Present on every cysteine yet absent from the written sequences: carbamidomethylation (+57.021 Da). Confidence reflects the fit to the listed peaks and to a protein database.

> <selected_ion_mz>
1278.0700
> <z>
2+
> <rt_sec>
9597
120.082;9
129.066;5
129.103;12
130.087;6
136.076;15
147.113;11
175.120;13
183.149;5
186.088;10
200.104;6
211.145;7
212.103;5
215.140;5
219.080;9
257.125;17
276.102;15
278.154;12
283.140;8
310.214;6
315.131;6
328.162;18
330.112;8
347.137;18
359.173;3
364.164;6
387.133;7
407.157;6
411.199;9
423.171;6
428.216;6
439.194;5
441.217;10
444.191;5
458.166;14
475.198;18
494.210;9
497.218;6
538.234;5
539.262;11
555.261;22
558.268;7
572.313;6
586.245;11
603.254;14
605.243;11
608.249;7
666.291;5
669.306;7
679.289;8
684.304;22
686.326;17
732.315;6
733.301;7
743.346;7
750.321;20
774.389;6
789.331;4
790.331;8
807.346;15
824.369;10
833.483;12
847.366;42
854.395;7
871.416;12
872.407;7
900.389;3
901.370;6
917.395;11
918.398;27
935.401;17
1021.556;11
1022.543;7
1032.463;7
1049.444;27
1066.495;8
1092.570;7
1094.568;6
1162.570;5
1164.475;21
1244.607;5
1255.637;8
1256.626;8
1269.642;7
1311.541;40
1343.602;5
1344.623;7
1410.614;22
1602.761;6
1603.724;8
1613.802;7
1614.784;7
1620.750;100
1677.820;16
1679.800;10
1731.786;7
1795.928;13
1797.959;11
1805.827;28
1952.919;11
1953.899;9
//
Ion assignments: 147.113 y1 +K, 278.154 y2 +M, 441.217 y3 +Y, 555.261 y4 +N, 684.304 y5 +E, 847.366 y6 +Y, 918.398 y7 +A, 1049.444 y8 +M, 1164.475 y9 +D, 1311.541 y10 +F, 1410.614 y11 +V, 1620.750 y13 +PL, 1805.827 y15 +GQ, 129.066 b2 +GA, 257.125 b3 +Q, 328.162 b4 +A, 475.198 b5 +M[Oxidation], 603.254 b6 +Q, 750.321 b7 +F, 807.346 b8 +G, 935.401 b9 +Q, 1032.463 b10 +P, 1244.607 b12 +LV, 129.103 y1-H2O, 130.087 y1-NH3, 538.234 y4-NH3, 666.291 y5-H2O, 900.389 y7-H2O, 901.370 y7-NH3, 1603.724 y13-NH3, 1731.786 y14-NH3, 411.199 b5-CH4SO, 458.166 b5-NH3, 539.262 b6-CH4SO, 686.326 b7-CH4SO, 732.315 b7-H2O, 733.301 b7-NH3, 743.346 b8-CH4SO, 789.331 b8-H2O, 917.395 b9-H2O, 183.149 internal PL-CO, 186.088 internal GQ, 200.104 internal AQ, 211.145 internal PL, 219.080 internal AM[Oxidation], 276.102 internal M[Oxidation]Q, 283.140 internal GQP, 310.214 internal PLV, 347.137 internal QAM[Oxidation], 407.157 internal YEN, 423.171 internal M[Oxidation]QF, 494.210 internal AM[Oxidation]QF, 572.313 internal PLVFD, 120.082 F immonium, 136.076 Y immonium
Candidates:
1. GAQAM[Oxidation]QFGQPLVFDMAYENYMK (prob. 99%)
Elemental formula: C114H167N27O34S3 | Monoisotopic mass: 2554.1331 Da | Bond coverage: 20 of 21 | From protein: tRNA methyltransferase 10 homolog C (TRMT10C, Q7L0Y3) | Location: 195-216 | Measured neutral mass: 2554.125 Da

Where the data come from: Source organism: Homo sapiens. Experimental condition: run type: fraction series; strain: HEK293; material: cells; dose: 250 µg peptide; fraction: 03. Digestion was done with trypsin. Fragmentation was carried out by HCD.